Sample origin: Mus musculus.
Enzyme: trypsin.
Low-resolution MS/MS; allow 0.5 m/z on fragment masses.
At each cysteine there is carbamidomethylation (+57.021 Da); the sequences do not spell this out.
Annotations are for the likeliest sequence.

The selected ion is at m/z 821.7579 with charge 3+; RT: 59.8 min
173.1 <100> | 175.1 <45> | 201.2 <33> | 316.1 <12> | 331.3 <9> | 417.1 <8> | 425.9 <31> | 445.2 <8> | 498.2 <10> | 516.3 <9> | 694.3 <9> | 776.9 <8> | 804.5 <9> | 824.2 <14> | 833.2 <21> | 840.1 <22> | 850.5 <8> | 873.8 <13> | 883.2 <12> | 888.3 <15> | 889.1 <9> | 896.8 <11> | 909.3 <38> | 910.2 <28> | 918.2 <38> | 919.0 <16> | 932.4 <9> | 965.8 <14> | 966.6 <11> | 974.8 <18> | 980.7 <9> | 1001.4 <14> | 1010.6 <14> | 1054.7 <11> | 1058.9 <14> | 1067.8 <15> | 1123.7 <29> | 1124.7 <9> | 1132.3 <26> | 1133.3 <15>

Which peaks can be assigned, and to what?
mz,ion
175.1,y1 +R
331.3,y2 +R
694.3,y5 +HPE
850.5,y6 +R
425.9,y6++
833.2,y14++
918.2,y16++ +AV
974.8,y17++ +I
1067.8,y19++ +DA
1132.3,y20++ +E
201.2,b2 +TV
445.2,b4 +ED
516.3,b5 +A
909.3,y16-H2O++
498.2,b5-H2O
173.1,a2

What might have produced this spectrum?
TVEDAIAVLSVAEEADRHPERR (prob. 99%)

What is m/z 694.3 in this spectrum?
The annotation at m/z 694.3 is y5, which stands for the last 5 residues (HPERR), charge 1+.

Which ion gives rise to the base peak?
At m/z 173.1 the ion is a2, which denotes the first 2 residues (TV), charge 1+, minus CO.

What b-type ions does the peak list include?
b2, b4 and b5.

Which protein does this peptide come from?
Coiled-coil domain-containing protein 124 (Ccdc124, Q9D8X2), residues 141 to 162.